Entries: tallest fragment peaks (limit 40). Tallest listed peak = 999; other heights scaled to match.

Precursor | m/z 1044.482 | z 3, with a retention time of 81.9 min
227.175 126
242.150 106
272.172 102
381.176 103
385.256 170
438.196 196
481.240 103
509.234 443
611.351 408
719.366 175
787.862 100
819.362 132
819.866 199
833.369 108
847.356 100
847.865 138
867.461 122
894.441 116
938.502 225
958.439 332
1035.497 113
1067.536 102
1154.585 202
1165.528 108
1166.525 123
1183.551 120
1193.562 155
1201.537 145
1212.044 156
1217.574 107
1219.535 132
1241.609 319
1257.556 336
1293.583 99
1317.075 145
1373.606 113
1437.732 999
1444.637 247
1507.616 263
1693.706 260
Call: LLVSC[Carbamidomethyl]HSDGSYC[Carbamidomethyl]QWPVSSEAQQPEPLR at M+1
Confidence: 0.90
Close rivals: n/a
Modifications: carbamidomethylation on C5 and carbamidomethylation on C12; Share of listed intensity explained: 52%; Bonds covered: 11 of 26; Protein: LLGL scribble cell polarity complex component 2 (LLGL2, Q6P1M3); Protein's organism: Homo sapiens; Neutral mass: 3130.424 Da (M+1 peak); Residues the ladder does not order: V3-Y11, C12-Q13, P15-V16, P23-E24, P25-R27
Fragment matches:
227.175 126 b2
242.150 106 unassigned
272.172 102 unassigned
381.176 103 unassigned
385.256 170 y3
438.196 196 unassigned
481.240 103 unassigned
509.234 443 unassigned
611.351 408 y5
719.366 175 y13++
787.862 100 unassigned
819.362 132 unassigned
819.866 199 unassigned
833.369 108 unassigned
847.356 100 b14++
847.865 138 b14++ isotope
867.461 122 y7
894.441 116 unassigned
938.502 225 y8
958.439 332 unassigned
1035.497 113 unassigned
1067.536 102 y9
1154.585 202 y10
1165.528 108 unassigned
1166.525 123 unassigned
1183.551 120 unassigned
1193.562 155 unassigned
1201.537 145 b11-H2O
1212.044 156 unassigned
1217.574 107 unassigned
1219.535 132 b11
1241.609 319 y11
1257.556 336 unassigned
1293.583 99 unassigned
1317.075 145 unassigned
1373.606 113 b24++
1437.732 999 y13
1444.637 247 unassigned
1507.616 263 b13
1693.706 260 b14

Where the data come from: The material is from Homo sapiens. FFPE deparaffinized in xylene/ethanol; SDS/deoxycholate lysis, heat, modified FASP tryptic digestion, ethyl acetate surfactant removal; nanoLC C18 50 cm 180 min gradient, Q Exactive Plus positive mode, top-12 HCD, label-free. Conditions of this sample: material: colon mucosal biopsy (sigmoid colon); clinical group: healthy; treatment: formalin-fixed paraffin-embedded; time: 30 min at room temperature before stabilization; method: label-free nanoLC-MS/MS, Q Exactive Plus, positive HCD. Proteolysis: trypsin. Frag. method: HCD.